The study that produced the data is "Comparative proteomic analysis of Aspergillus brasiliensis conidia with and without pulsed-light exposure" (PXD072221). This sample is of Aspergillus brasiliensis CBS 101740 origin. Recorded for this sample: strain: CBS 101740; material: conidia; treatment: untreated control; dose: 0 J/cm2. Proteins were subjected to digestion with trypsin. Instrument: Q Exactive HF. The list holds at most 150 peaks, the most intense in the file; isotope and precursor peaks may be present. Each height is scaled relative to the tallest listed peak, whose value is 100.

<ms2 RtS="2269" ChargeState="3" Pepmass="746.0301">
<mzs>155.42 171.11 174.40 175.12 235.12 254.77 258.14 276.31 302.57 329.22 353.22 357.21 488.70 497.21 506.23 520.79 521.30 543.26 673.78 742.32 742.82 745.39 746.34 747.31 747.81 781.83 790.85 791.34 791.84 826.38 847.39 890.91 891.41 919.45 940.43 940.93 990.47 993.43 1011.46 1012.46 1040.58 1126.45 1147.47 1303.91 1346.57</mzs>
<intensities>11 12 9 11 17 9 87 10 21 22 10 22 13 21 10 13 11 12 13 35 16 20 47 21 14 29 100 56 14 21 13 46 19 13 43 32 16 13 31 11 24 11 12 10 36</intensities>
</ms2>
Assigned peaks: {"175.12": "y1", "543.26": "y5", "826.38": "y8", "1011.46": "y10", "506.23": "y10^2", "1346.57": "y13", "742.32": "y14^2", "790.85": "y15^2", "847.39": "y16^2", "890.91": "y17^2", "940.43": "y18^2", "258.14": "b3", "357.21": "b4", "781.83": "y15-18^2", "329.22": "a4", "171.11": "int. GL", "235.12": "int. PH", "742.82": "y14^2 iso1", "791.34": "y15^2 iso1", "791.84": "y15^2 iso2", "891.41": "y17^2 iso1", "940.93": "y18^2 iso1", "1012.46": "y10 iso1"}
Top hit: SGLVVSLPHGYDGQGPEHSSGR
Conf.: 0.99
Mods: none; Molecular formula: C95H146N30O33; Calculated mass: 2235.0669 Da; Mass error: +0.7 ppm; Explained intensity: 67%; Protein: 2-oxoglutarate dehydrogenase, mitochondrial (ASPBRDRAFT_43970, A0A1L9UH99); Location: 798-819; Protein's organism: Aspergillus brasiliensis; Observed mass: 2235.068 Da; Order taken from the database: S1-L3, G10-D12, G13-Q14, G15-E17, H18-G21